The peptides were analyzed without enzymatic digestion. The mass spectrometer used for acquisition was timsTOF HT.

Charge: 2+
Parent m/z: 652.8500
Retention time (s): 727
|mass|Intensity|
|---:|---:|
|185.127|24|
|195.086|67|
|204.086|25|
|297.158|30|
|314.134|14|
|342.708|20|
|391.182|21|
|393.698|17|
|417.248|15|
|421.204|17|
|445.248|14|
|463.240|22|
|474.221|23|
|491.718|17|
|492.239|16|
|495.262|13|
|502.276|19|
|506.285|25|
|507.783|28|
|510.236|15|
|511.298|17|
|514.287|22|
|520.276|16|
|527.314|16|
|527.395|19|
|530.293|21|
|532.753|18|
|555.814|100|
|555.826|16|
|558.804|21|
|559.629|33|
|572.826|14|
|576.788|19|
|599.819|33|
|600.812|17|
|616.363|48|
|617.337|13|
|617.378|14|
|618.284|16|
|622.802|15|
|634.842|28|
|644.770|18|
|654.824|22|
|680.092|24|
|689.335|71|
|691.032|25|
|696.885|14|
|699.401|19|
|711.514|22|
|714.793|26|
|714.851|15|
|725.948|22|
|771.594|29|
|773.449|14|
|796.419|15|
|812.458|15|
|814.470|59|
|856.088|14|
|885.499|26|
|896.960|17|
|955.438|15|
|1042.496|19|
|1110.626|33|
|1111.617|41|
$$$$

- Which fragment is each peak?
  y6 616.363
y8 +PT 814.470
y9 +A 885.499
y11 +PQ 1110.626
y11(2+) 555.814
b2 +GH 195.086
b7 689.335
b8(2+) +P 393.698
b10(2+) +KL 514.287
y7-H2O 699.401
b12-NH3(2+) 599.819
internal-PQA 297.158
internal-PKLST 527.314

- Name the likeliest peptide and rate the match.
  GHPQAPTPKLSTA (confidence 99%)